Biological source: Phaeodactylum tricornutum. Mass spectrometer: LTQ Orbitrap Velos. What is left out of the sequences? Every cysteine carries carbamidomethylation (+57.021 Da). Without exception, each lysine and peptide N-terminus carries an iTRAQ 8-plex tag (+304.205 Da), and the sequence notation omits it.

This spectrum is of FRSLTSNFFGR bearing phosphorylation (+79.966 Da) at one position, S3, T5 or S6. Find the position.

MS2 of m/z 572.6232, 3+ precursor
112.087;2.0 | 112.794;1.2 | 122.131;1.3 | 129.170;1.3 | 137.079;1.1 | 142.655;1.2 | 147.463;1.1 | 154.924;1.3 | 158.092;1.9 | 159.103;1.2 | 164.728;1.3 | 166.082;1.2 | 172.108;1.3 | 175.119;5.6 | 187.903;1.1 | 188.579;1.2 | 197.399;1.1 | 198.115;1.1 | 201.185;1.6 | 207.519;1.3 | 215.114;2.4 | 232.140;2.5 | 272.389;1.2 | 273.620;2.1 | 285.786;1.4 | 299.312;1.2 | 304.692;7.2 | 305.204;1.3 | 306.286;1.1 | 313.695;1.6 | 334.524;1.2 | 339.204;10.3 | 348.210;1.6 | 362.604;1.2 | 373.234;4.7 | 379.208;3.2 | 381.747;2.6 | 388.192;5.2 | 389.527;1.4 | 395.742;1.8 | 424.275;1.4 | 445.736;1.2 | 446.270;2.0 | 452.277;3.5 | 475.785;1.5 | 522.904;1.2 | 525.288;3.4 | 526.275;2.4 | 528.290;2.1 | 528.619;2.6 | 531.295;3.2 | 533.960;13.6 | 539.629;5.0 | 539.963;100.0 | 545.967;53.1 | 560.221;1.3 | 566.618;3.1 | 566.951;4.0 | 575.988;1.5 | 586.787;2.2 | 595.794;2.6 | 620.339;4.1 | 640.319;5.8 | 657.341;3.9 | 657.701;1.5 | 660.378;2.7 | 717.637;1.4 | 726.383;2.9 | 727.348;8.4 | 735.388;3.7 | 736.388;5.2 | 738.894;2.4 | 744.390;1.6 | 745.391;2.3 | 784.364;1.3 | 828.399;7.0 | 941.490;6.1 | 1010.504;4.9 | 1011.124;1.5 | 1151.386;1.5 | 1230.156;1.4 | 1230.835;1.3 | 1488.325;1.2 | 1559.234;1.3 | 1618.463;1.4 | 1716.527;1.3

The signal assigned to b3^2 at 388.192, y7 at 828.399 and y8 at 941.490 is compatible with S3 and not with T5. y6 at 727.348, y7 at 828.399 and y8 at 941.490 can be matched with the modification on S3, but not with it on S6. So it is S3: FRS[+79.9663]LTSNFFGR.

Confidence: very strong, 99%
Fragment matches: 112.087 is immonium R-NH3; 158.092 is y1-NH3; 175.119 is y1; 215.114 is y2-NH3; 232.140 is y2; 304.692 is b2^2; 339.204 is b3-H3PO4^2; 379.208 is y3; 388.192 is b3^2; 395.742 is b4-H3PO4^2; 446.270 is b5-H3PO4^2; 452.277 is b1; 526.275 is y4; 539.963 is parent-H3PO4^3; 566.618 is parent-H2O^3; 566.951 is parent-NH3^3; 586.787 is b7-H2O^2; 595.794 is b7^2; 620.339 is b8-H3PO4^2; 640.319 is y5; 727.348 is y6; 828.399 is y7; 941.490 is y8; 1010.504 is y9-H3PO4